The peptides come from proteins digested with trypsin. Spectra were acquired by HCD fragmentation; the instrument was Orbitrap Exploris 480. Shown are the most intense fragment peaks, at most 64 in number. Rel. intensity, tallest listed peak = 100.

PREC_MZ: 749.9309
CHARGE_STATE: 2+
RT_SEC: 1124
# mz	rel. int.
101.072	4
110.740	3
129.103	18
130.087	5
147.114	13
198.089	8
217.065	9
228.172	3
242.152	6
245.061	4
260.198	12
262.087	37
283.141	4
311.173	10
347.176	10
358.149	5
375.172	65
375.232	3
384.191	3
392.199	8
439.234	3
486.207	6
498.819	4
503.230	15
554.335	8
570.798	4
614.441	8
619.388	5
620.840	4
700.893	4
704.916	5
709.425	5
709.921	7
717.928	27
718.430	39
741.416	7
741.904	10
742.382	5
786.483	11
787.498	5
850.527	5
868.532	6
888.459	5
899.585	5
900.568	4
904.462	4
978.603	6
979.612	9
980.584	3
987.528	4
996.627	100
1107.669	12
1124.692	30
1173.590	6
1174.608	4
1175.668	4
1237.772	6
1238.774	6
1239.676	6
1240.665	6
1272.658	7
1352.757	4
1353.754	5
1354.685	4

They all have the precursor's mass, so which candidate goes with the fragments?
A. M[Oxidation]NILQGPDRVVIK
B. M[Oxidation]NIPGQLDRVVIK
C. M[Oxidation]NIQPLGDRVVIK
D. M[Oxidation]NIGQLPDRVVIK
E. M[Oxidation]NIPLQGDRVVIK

Best fit: C
For the b and y ions, the match counts are 11 for A, 11 for B, 16 for C, 11 for D and 12 for E.

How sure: confident
Peak annotations: [(996.63, "y9"), (375.17, "b3"), (718.43, "prec-CH4SO 2+ M+1"), (262.09, "b2"), (1124.69, "y10"), (717.93, "prec-CH4SO 2+"), (129.10, "y1-H2O"), (503.23, "b4"), (147.11, "y1"), (1107.67, "y10-NH3"), (260.20, "y2"), (786.48, "y7"), (311.17, "b3-CH4SO"), (347.18, "a3"), (979.61, "y9-NH3"), (198.09, "b2-CH4SO"), (614.44, "y5"), (554.34, "y10-NH3 2+"), (741.42, "prec-NH3 2+"), (1238.77, "y11 M+1"), (1237.77, "y11"), (978.60, "y9-H2O"), (486.21, "b4-NH3"), (1239.68, "b11"), (242.15, "IQ internal"), (899.59, "y8"), (1353.75, "b12 M+1"), (130.09, "y1-NH3"), (358.15, "b3-NH3"), (619.39, "y11 2+"), (101.07, "Q immonium"), (1175.67, "b11-CH4SO"), (245.06, "b2-NH3"), (1352.76, "b12"), (570.80, "b10 2+"), (498.82, "y9 2+"), (439.23, "b4-CH4SO")]
Likely interfering peptide: VKVGEVTAALNGEGR, charge 2, m/z 750.41; its peaks: b2 228.17, y9 888.46, y10 987.53, y12 1173.59, y13 1272.66